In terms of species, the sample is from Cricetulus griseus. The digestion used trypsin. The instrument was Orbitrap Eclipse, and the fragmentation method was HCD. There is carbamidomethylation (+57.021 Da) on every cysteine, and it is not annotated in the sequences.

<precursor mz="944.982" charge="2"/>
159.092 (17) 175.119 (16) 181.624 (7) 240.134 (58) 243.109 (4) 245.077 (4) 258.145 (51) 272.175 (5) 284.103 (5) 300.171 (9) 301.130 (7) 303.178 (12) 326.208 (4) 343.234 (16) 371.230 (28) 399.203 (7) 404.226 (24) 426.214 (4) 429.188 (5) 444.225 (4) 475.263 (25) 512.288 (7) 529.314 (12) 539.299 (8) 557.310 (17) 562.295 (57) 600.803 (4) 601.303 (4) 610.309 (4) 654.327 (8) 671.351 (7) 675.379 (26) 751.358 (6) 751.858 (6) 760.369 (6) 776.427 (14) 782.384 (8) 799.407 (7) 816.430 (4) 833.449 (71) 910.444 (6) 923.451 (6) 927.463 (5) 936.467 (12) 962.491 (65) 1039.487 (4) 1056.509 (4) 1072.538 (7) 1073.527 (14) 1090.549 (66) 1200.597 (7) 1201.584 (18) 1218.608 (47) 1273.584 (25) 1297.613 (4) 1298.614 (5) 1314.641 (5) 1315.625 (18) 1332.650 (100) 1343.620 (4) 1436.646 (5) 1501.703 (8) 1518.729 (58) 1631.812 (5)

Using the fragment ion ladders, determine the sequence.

Precursor m/z = 944.982, charge = 2+, neutral mass = 1887.949 Da.

From a start of water plus a proton (19.018), the y ions read from the C-terminal end:
y1 175.119: +156.101 = R
y2 303.178: +128.059 = Q
y3 404.226: +101.048 = T
y4 475.263: +71.037 = A
y5 562.295: +87.032 = S
y6 675.379: +113.084 = L/I
y7 776.427: +101.048 = T
y8 833.449: +57.022 = G
y9 962.491: +129.042 = E
y10 1090.549: +128.058 = Q
y11 1218.608: +128.059 = Q
y12 1332.650: +114.042 = N
y13 1518.729: +186.079 = W
y14 1631.812: +113.083 = L/I
Going from the last y ion to the whole peptide (MH+): 257.14 = possibly E + K, or R + T (order not shown)

b ladder from the N-terminus, baseline proton = 1.007:
b 258.145: +257.138 = possibly E + K, or R + T (order not shown)
b 371.230: +113.085 = L/I
b 557.310: +186.080 = W
b 671.351: +114.041 = N
b 799.407: +128.056 = Q
b 927.463: +128.056 = Q
b 1056.509: +129.046 = E

Putting the steps together: [257.138]LWNQQEGTLSATQR. This is not a full sequence. Mass does not tell L from I, so L stands for either.

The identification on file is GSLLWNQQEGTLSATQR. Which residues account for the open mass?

Gap 257.138 -> GSL (257.138)
Total: 1887.944 Da calculated, 1887.949 Da from the precursor.

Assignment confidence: 99%
Ion assignments: {"1332.650": "y12", "833.449": "y8", "1090.549": "y10", "962.491": "y9", "240.134": "b3-H2O", "1518.729": "y13", "562.295": "y5", "258.145": "b3", "1218.608": "y11", "371.230": "b4", "675.379": "y6", "475.263": "y4", "404.226": "y3", "1201.584": "y11-NH3", "1315.625": "y12-NH3", "159.092": "imm. W", "557.310": "b5", "175.119": "y1", "343.234": "a4", "1073.527": "y10-NH3", "776.427": "y7", "936.467": "precursor-NH3^2+", "529.314": "a5", "303.178": "y2", "300.171": "int LW", "1501.703": "y13-NH3", "539.299": "b5-H2O", "654.327": "b6-NH3", "782.384": "b7-NH3", "1200.597": "y11-H2O", "1072.538": "y10-H2O", "799.407": "b7", "301.130": "int WN", "671.351": "b6", "751.858": "y13-NH3^2+ isotope", "910.444": "b8-NH3", "751.358": "y13-NH3^2+", "927.463": "b8", "272.175": "int LW-CO", "429.188": "int WNQ", "1631.812": "y14", "1314.641": "y12-H2O", "601.303": "y11-H2O^2+ isotope", "1056.509": "b9", "600.803": "y11-H2O^2+", "243.109": "int NQ", "1039.487": "b9-NH3"}